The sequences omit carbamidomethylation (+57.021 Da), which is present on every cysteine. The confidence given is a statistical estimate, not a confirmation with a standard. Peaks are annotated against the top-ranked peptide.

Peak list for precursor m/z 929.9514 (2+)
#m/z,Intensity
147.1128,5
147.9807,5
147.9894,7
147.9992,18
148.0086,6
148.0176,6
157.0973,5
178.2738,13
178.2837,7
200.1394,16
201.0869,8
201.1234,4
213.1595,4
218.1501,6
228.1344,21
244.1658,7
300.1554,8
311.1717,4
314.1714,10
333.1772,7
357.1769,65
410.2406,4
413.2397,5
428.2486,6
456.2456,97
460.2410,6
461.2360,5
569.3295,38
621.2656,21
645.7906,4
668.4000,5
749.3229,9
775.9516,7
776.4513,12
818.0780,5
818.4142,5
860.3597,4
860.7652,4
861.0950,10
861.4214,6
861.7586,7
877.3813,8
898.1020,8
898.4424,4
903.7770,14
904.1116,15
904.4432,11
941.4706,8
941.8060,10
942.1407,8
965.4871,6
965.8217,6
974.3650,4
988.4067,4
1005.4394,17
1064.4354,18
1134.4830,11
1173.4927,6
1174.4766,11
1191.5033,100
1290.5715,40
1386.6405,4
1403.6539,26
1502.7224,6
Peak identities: 147.11 = y1 | 157.10 = b1 | 200.14 = a2 | 201.09 = int(AE) | 201.12 = y2-NH3 | 213.16 = int(VL) | 218.15 = y2 | 228.13 = b2 | 300.16 = int(AEV) | 333.18 = y3 | 357.18 = b3 | 413.24 = int(AEVL) | 428.25 = a4 | 456.25 = b4 | 461.24 = y4 | 569.33 = b5 | 621.27 = y5 | 645.79 = y11^2 | 668.40 = b6 | 749.32 = y6 | 860.36 = y7-NH3 | 877.38 = y7 | 965.49 = b9-NH3 | 988.41 = y8-NH3 | 1005.44 = y8 | 1134.48 = y9 | 1173.49 = y10-H2O | 1174.48 = y10-NH3 | 1191.50 = y10 | 1290.57 = y11 | 1386.64 = y12-NH3 | 1403.65 = y12 | 1502.72 = y13
Assignment: [Carbamyl]-LAEVLVGEQQQCQDAK [probable]
Explained intensity: 70%
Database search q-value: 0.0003
Organism: Homo sapiens
Observed mass: 1857.888 Da
Order taken from the database: none

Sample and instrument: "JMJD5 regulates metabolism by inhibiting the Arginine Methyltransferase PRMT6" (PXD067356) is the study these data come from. Organisms in this study: Homo sapiens and Mus musculus. PAC digest on HILIC beads (KingFisher) with trypsin; nanoLC on 25 cm Aurora C18 column, 70 min gradient; Orbitrap Fusion Lumos, DIA mode (45 windows). The digesting enzyme was trypsin. The instrument in this experiment was Orbitrap Fusion Lumos; ions were fragmented by HCD.